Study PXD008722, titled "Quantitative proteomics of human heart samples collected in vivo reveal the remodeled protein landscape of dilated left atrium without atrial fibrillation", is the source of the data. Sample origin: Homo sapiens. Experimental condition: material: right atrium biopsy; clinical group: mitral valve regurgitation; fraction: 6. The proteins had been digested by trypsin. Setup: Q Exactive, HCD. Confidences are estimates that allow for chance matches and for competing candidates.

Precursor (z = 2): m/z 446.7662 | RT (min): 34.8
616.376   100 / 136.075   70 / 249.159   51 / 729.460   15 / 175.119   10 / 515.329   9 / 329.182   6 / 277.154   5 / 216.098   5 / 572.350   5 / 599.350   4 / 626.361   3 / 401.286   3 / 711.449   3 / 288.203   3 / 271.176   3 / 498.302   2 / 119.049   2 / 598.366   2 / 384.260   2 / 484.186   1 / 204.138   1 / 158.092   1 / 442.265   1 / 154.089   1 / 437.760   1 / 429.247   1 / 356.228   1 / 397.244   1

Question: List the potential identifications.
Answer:
* YITNLLR: 99%

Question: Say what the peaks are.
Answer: y1 (175.119), y2 (288.203), y3 (401.286), y4 (515.329), y5 (616.376), y6 (729.460), b2 (277.154), y1-NH3 (158.092), y2-NH3 (271.176), y3-NH3 (384.260), y4-NH3 (498.302), y5-H2O (598.366), y5-NH3 (599.350), y6-H2O (711.449), y6-H2O++ (356.228), a2 (249.159), precursor-H2O++ (437.760), int(TN) (216.098), int(ITN) (329.182), int(ITNL) (442.265), imm Y (136.075)

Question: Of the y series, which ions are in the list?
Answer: y1, y2, y3, y4, y5 and y6.

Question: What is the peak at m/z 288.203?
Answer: The annotation at m/z 288.203 is y2, which stands for the last 2 residues (LR), charge 1+.

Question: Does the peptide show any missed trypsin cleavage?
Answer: The peptide contains none.